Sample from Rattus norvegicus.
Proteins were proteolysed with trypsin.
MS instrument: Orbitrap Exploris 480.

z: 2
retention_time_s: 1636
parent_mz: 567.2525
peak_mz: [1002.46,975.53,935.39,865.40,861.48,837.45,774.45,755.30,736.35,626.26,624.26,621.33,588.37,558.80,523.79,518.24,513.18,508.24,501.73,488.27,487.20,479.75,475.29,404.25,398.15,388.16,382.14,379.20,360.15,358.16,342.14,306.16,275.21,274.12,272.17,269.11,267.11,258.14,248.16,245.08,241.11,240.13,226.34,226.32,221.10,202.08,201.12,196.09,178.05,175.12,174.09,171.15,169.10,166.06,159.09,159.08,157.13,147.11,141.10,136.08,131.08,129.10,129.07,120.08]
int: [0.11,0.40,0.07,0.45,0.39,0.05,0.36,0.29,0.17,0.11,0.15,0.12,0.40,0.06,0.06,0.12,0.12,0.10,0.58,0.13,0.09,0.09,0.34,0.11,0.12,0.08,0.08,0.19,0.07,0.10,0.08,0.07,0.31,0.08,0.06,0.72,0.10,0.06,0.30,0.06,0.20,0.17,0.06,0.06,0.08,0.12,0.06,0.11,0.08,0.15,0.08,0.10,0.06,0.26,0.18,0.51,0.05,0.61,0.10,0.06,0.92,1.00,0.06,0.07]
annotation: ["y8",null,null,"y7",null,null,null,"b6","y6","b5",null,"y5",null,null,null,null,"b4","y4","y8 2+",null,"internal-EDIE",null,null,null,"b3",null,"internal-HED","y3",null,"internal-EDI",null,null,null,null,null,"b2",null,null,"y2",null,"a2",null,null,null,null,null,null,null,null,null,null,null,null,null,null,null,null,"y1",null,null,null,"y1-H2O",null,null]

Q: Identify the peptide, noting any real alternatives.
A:
1. MHEDIEMTK 99%
Looks chimeric with: SANSWLAEKK, 2+, precursor 567.30. Ions: 159.08: b2, 275.21: y2, 360.15: b4, 404.25: y3, 475.29: y4, 588.37: y5, 774.45: y6, 861.48: y7, 975.53: y8